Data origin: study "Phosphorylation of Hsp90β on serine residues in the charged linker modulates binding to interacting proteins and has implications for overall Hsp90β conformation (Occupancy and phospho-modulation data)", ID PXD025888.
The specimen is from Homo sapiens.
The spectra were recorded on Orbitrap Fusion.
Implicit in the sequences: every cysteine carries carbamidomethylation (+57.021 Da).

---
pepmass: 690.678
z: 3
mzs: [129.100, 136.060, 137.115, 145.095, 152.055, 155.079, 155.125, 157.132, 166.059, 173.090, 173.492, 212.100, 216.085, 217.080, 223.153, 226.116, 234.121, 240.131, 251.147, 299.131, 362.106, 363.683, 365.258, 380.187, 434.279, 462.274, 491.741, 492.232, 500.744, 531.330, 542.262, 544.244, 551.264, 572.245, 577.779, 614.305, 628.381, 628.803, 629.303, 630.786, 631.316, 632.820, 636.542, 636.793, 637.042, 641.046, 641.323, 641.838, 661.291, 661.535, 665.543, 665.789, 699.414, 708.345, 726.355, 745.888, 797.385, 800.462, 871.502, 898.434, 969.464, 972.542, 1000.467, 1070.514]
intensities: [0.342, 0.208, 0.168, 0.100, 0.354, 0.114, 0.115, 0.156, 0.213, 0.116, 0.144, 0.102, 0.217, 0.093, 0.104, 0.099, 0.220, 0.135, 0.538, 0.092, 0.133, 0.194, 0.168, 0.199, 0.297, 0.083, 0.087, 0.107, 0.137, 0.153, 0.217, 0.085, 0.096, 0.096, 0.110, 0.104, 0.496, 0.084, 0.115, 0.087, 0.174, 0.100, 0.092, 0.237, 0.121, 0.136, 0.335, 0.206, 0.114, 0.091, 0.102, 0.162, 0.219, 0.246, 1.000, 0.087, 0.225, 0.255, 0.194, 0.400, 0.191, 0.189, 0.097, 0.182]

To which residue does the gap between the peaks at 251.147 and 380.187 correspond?
The match is glutamate (E): gap 129.040, residue mass 129.043.

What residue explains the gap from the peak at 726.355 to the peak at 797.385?
The spacing comes out at 71.030. That corresponds to alanine (A), residue mass 71.037.

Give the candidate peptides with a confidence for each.
IHEK[Label:13C(6)15N(2)]DPNSATATAPPS[Phospho]PLK[Label:13C(6)15N(2)] 0.99

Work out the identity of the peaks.
ion	m/z
y1-18	137.115
int AT-28	145.095
int AT-18	155.079
y1	155.125
int AT	173.090
int PN	212.100
a2	223.153
b2	251.147
int PNS	299.131
int PPS[Phospho]	362.106
y6(2+)	363.683
y3	365.258
b3	380.187
y4-98	434.279
b9-18(2+)	491.741
b9-17(2+)	492.232
b9(2+)	500.744
y5-98	531.330
b10-18(2+)	542.262
b10(2+)	551.264
int PPS[Phospho]PL	572.245
b11-18(2+)	577.779
b5-17	614.305
y6-98	628.381
b12-17(2+)	628.803
y5	629.303
b5	631.316
y7-98	699.414
y6-18	708.345
y6	726.355
y7	797.385
y8-98	800.462
y9-98	871.502
y8	898.434
y9	969.464
y10-98	972.542
b9	1000.467
y10	1070.514

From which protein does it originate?
Ras-responsive element-binding protein 1 (RREB1, Q92766), residues 146 to 164.

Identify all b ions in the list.
b2, b3, b5, b9 and b10.

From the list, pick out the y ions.
y1, y3, y5, y6, y7, y8, y9 and y10.

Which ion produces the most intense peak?
The peak at m/z 726.355 is assigned to y6, which represents the last 6 residues (PPSPLK), charge 1+.